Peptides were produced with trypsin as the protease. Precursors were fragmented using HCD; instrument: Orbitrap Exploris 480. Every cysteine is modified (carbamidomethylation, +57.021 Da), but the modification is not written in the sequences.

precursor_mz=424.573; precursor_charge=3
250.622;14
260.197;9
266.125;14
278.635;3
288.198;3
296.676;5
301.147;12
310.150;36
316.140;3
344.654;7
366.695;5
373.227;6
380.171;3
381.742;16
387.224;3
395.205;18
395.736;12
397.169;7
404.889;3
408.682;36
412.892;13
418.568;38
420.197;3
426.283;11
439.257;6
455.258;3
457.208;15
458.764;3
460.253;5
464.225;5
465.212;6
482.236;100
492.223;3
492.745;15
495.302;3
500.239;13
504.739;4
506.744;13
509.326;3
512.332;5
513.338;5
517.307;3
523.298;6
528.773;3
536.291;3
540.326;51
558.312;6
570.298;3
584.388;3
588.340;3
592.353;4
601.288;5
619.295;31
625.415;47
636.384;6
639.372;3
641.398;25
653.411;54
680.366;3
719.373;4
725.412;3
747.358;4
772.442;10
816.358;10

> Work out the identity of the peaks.
301.147 y5-H2O 2+
310.150 y5 2+
366.695 y6 2+
387.224 b7-NH3 2+
395.205 y3
395.736 b7 2+
418.568 precursor-H2O 3+
426.283 b4
439.257 b8 2+
458.764 b9-H2O 2+
464.225 y4-H2O
465.212 y4-NH3
482.236 y4
512.332 a5
523.298 b5-NH3
540.326 b5
601.288 y5-H2O
619.295 y5
625.415 a6
636.384 b6-NH3
653.411 b6

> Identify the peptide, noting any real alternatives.
1. RLVGNLHSGYR, 90%
Likely interfering peptide: HQPHMGAGPVIK (3+), giving y2 260.197, b2 266.125, b4 500.239, y5 513.338, y7 641.398, y8 772.442, b8 816.358